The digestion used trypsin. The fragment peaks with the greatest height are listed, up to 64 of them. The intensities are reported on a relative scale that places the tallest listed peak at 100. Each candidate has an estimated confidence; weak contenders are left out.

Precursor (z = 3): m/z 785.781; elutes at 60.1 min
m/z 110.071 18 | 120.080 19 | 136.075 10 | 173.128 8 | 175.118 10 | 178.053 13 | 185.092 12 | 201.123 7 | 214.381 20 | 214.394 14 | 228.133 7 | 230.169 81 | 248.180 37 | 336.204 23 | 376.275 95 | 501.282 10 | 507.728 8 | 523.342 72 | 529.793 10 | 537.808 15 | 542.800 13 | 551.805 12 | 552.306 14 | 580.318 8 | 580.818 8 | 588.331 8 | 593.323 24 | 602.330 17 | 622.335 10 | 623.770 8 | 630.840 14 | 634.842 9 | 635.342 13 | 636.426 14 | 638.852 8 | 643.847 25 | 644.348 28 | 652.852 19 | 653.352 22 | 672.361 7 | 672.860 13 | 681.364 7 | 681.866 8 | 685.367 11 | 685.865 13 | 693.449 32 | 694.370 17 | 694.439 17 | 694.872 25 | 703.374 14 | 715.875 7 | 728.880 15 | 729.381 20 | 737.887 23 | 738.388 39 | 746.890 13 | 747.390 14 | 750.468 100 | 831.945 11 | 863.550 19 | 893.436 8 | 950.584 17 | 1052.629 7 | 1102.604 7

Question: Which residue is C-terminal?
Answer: Lysine, symbol K.

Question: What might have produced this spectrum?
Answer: (+229.16)-GIRDATSATTTTSLGGLFK(+229.16)
Posterior probability: 99%

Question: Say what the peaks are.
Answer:
120.080	immonium F
173.128	int. SL-CO
201.123	int. SL
228.133	int. LGG
230.169	cleaved tag
336.204	b_4++
376.275	y_1
501.282	b_8++
523.342	y_2
542.800	b_9-H2O++
551.805	b_9++
552.306	b_9++ iso1
593.323	b_10-H2O++
602.330	b_10++
636.426	y_3
643.847	b_11-H2O++
644.348	b_11-H2O++ iso1
652.852	b_11++
653.352	b_11++ iso1
693.449	y_4
694.370	b_12-H2O++
694.872	b_12-H2O++ iso1
703.374	b_12++
737.887	b_13-H2O++
738.388	b_13-H2O++ iso1
746.890	b_13++
747.390	b_13++ iso1
750.468	y_5
831.945	b_15++
863.550	y_6
950.584	y_7
1102.604	b_9

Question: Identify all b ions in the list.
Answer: b4, b8, b9, b10, b11, b12, b13 and b15.

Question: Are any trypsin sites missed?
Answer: 1; cleavage was missed after R3.